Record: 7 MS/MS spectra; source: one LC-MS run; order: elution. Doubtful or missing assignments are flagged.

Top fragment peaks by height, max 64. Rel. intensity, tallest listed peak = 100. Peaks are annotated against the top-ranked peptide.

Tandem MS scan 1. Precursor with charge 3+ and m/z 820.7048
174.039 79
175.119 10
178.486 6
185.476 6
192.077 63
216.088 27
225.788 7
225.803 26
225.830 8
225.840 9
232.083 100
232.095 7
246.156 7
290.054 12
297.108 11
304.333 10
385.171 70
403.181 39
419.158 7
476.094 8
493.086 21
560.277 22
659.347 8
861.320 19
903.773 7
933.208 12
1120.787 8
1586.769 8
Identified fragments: no ion series assigned
Rank 1: no confident match
Neutral mass: 2459.093 Da

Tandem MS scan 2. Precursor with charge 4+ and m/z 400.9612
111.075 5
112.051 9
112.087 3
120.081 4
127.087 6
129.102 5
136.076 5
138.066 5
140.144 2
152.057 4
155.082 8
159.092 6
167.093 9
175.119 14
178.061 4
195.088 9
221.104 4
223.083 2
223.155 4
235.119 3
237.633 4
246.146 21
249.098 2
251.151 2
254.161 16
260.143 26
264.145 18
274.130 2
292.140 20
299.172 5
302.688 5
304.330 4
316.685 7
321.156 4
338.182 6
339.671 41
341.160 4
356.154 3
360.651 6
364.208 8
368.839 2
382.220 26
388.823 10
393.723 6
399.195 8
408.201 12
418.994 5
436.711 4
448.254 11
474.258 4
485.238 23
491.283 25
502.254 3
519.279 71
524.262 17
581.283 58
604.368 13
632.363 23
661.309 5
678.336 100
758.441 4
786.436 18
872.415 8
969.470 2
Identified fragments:
y1 +R 175.119
y2 +Y 338.182
y3 +W 524.262
y4 +G 581.283
y5 +P 678.336
y5++ 339.671
y6++ +H 408.201
y7 +G 872.415
y7++ 436.711
y8 +P 969.470
y8++ 485.238
b2 +RP 254.161
b3 +Q 382.220
b4 +H 519.279
b4++ 260.143
b5 +L 632.363
b5++ 316.685
b7 +PG 786.436
b7++ 393.723
y2-NH3 321.156
y5-NH3 661.309
b3-H2O 364.208
b4-NH3 502.254
a4 491.283
a5 604.368
a7 758.441
internal PG-CO 127.087
internal PG 155.082
internal GH-CO 167.093
internal GH 195.088
internal HL-CO 223.155
internal HP 235.119
internal HL 251.151
internal PGH 292.140
internal PGW 341.160
imm. R-NH3 112.087
imm. Y 136.076
imm. W 159.092
Rank 1: RPQHLPGHPGWYR, probability 99%
Mods: none
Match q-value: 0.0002
Neutral mass: 1599.816 Da
Residues the ladder does not order: R1-P2

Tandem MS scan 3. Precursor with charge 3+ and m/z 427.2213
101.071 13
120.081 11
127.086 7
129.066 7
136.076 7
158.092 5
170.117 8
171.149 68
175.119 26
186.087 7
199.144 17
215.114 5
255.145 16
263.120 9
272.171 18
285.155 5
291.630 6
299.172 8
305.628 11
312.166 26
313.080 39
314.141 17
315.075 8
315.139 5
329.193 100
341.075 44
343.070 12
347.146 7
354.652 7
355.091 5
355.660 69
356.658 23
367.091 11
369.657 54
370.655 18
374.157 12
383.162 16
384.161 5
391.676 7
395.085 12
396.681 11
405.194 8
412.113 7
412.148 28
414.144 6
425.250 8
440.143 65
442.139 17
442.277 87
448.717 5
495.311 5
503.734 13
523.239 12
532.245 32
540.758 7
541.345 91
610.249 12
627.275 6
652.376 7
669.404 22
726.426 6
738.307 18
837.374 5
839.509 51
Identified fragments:
y1 +R 175.119
y2 +P 272.171
y3 +G 329.193
y4 +L 442.277
y1-NH3 158.092
y2-NH3 255.145
y3-NH3 312.166
y4-NH3 425.250
internal QLG 299.172
imm. Q 101.071
imm. Y 136.076
Rank 1: VYVM[+15.9949]GGSQLGPR, probability 90%
Mods: oxidation on M4
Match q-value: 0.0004
Neutral mass: 1278.642 Da
Residues the ladder does not order: V1-Q8

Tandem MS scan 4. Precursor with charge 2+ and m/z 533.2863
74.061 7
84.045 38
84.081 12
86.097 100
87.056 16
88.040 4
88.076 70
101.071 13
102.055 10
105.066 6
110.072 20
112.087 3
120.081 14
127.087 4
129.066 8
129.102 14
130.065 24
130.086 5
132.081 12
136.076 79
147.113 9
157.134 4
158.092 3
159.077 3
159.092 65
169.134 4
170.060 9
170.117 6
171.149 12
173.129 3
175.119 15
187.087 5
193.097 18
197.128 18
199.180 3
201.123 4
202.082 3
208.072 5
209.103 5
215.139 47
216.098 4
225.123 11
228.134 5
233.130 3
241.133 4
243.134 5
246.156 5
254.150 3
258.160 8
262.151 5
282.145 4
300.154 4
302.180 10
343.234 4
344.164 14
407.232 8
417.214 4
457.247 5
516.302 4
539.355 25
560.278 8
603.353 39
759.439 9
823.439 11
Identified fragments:
y1 +K 147.113
y3 +M[+15.9949]I 407.232
y5 +PV 603.353
y5++ 302.180
y7 +GY 823.439
b2 +EI 243.134
b3 +G 300.154
y1-H2O 129.102
y1-NH3 130.086
y3-CH4SO 343.234
y5-CH4SO 539.355
y7-CH4SO 759.439
b2-H2O 225.123
b3-H2O 282.145
a1 102.055
a2 215.139
internal PVM[+15.9949] 344.164
internal GYPV 417.214
internal PVM[+15.9949]I 457.247
imm. E-H2O 84.045
imm. K-NH3 84.081
imm. L/I 86.097
imm. Y 136.076
Rank 1: EIGYPVM[+15.9949]IK, probability 99%
Mods: oxidation on M7
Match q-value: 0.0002
Neutral mass: 1064.558 Da
Residues the ladder does not order: E1-I2, P5-V6, M7-I8

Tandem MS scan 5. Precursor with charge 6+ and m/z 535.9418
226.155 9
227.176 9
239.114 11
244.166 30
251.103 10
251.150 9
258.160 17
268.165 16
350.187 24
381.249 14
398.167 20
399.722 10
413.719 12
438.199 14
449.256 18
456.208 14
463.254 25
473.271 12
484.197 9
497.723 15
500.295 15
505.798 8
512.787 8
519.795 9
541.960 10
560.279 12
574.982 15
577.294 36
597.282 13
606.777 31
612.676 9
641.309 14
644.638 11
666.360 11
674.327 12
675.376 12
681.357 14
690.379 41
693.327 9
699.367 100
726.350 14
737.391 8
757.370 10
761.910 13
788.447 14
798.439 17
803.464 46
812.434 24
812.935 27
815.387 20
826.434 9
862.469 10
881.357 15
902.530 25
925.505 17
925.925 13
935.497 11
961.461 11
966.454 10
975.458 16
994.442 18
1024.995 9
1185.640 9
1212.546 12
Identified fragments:
y2 +PK 244.166
y5 +GAT 473.271
y7 +PE 699.367
y7++ 350.187
y8 +V 798.439
y8++ 399.722
y9 +H 935.497
y11 +HL 1185.640
y14++ +SHI 761.910
y15++ +T 812.434
y15+++ 541.960
y16+++ +V 574.982
y17+++ +L 612.676
b7 815.387
b11 1212.546
b11++ 606.777
y2-H2O 226.155
y7-H2O 681.357
b9-NH3 966.454
internal PAND 398.167
internal PEGAT 456.208
internal M[+15.9949]QHA 484.197
y15++ iso1 812.935
Rank 1: AFLM[+15.9949]QHAPANDYLVTSHIHLHVPEGATPK, probability 90%
Mods: oxidation on M4
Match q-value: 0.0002
Neutral mass: 3209.607 Da
Residues the ladder does not order: A1-A7, P8-D11, S16-I18, H19-L20, P23-E24, G25-T27, P28-K29

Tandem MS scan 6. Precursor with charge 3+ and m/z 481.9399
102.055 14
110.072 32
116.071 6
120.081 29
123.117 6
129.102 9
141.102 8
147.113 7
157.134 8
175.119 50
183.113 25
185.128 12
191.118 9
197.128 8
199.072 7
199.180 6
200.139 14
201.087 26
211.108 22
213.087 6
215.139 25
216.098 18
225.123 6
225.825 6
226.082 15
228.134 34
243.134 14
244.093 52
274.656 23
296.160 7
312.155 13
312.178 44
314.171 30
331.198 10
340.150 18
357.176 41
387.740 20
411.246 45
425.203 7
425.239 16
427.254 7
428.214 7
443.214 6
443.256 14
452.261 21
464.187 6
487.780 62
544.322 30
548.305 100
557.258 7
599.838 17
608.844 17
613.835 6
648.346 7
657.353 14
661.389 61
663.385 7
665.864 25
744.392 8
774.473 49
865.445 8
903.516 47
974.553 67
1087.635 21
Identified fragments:
y1 +K 147.113
y5 661.389
y5++ 331.198
y6 +L 774.473
y6++ 387.740
y7 +E 903.516
y7++ 452.261
y8 +A 974.553
y8++ 487.780
y9 +I 1087.635
y9++ 544.322
b2 +EN 244.093
b3 +L 357.176
y1-H2O 129.102
y7-H2O++ 443.256
b2-H2O 226.082
b3-NH3 340.150
a1 102.055
a2 216.098
internal IA-CO 157.134
internal IA 185.128
internal NL-CO 200.139
internal AE 201.087
internal EL-CO 215.139
internal EL-H2O 225.123
internal NL 228.134
internal EL 243.134
internal IAE-H2O 296.160
internal IAE 314.171
internal LIAE 427.254
internal AELE 443.214
Rank 1: ENLIAELEEKKK, probability 99%
Mods: none
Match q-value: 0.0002
Neutral mass: 1442.798 Da
Residues the ladder does not order: E1-N2, E8-K11

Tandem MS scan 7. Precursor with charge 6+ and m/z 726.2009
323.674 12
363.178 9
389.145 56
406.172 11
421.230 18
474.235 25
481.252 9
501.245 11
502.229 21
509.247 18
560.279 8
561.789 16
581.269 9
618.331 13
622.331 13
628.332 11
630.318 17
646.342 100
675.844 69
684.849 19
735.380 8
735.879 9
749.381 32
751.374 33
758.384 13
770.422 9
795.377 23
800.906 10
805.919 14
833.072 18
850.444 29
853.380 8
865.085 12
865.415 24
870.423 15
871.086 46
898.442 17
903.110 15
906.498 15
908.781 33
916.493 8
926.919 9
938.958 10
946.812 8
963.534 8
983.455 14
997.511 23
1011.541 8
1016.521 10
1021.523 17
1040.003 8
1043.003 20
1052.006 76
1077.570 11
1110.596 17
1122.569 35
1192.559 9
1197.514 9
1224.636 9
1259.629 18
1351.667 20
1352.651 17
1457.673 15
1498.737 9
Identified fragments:
y3 +HHK 421.230
y5 +PQ 646.342
y5++ 323.674
y7 +FI 906.498
y8 +D 1021.523
y9 +T 1122.569
y9++ 561.789
y10 +H 1259.629
y10++ 630.318
y14++ 800.906
y16++ +FE 938.958
y18++ +PE 1052.006
y21++ +SGH 1192.559
y21+++ 795.377
y22+++ +L 833.072
y23+++ +N 871.086
y24+++ +L 908.781
b3 +QYN 406.172
b5 +IV 618.331
b12++ 684.849
b13++ +F 758.384
y18-H2O++ 1043.003
b3-NH3 389.145
b4-H2O 501.245
b4-NH3 502.229
b7-H2O 770.422
b12-NH3 1351.667
b12-H2O++ 675.844
b13-NH3 1498.737
b13-H2O++ 749.381
b14-H2O++ 805.919
internal PQH 363.178
Rank 1: QYNIVGLHTNIDFLLNLSGHPEFEAGNVHTDFIPQHHK, probability 90%
Mods: none
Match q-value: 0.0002
Neutral mass: 4351.162 Da
Residues the ladder does not order: Q1-N3, I4-V5, G6-D12, S18-H20, P21-E22, F23-E24, A25-V28, F32-I33, P34-Q35, H36-K38

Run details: Origin (species): Homo sapiens. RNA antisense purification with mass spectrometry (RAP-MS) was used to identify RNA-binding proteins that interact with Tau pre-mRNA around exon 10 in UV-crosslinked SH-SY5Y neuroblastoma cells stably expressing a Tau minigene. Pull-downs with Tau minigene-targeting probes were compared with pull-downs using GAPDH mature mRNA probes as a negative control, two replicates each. Sample conditions: strain: SH-SY5Y; material: cells; genotype: stably expressing Tau minigene; treatment: Tau minigene pre-mRNA probe pull-down; extract: RNA antisense purification after UV crosslinking. The protein sample was treated with trypsin for digestion. Note that the data were acquired on Q Exactive HF with HCD fragmentation.